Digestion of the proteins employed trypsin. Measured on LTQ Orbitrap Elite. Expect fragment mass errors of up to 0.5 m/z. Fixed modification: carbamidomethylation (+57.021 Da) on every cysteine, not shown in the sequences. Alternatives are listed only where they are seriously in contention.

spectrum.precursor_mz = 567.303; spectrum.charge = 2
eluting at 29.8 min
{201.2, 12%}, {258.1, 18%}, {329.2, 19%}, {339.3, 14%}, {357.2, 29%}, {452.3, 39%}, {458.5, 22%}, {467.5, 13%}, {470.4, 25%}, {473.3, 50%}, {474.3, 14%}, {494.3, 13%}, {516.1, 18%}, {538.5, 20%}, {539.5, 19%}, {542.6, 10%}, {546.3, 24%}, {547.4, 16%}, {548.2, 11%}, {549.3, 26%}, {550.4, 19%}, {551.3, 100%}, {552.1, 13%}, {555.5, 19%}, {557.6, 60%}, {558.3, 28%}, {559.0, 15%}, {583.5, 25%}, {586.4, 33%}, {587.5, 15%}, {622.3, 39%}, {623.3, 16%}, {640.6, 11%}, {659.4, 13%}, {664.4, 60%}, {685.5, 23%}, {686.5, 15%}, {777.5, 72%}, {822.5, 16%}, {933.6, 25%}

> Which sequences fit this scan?
SLGVILGDGM(ox)R (confidence 99%)

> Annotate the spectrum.
- 201.2: b2
- 258.1: b3
- 329.2: a4
- 339.3: b4-18
- 357.2: b4
- 452.3: b5-18
- 467.5: y9(2+)
- 470.4: b5
- 494.3: y4
- 551.3: y5
- 552.1: y5+i
- 555.5: a6
- 558.3: parent-18(2+)
- 583.5: b6
- 640.6: b7
- 664.4: y6
- 777.5: y7
- 933.6: y9

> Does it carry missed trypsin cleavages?
None.